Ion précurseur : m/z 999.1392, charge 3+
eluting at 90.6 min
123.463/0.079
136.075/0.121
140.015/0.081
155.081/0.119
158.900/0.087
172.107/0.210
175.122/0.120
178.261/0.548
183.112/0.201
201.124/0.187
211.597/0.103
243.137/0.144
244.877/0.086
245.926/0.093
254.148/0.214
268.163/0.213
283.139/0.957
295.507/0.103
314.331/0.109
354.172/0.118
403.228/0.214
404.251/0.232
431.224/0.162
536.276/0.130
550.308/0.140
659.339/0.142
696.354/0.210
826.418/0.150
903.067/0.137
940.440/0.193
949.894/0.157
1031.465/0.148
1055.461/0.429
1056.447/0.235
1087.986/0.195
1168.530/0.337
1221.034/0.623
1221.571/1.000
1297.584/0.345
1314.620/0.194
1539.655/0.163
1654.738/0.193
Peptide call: LSAPGQPGLYIDQ[Deamidated]DELEIDEDEYKEK (probable)
PTMs: deamidation on Q13
Formula: C131H199N29O51
Calculated monoisotopic mass: 2994.3870 Da
Error: +2.9 ppm
Fragment annotation: [(136.08, "imm Y"), (155.08, "int(PG)"), (183.11, "b2-H2O"), (201.12, "b2"), (243.14, "int(EL)"), (254.15, "b3-H2O"), (283.14, "int(PGQ)"), (404.25, "y3"), (536.28, "b6-H2O"), (659.34, "int(PGLYID)"), (696.35, "y5"), (940.44, "y7"), (949.89, "y15++"), (1055.46, "y8"), (1087.99, "y17++"), (1168.53, "y9"), (1221.57, "y20++"), (1297.58, "y10"), (1654.74, "y13")]

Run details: The sample: organism: Saccharomyces cerevisiae. The peptides come from proteins digested with trypsin. Fragmentation = HCD.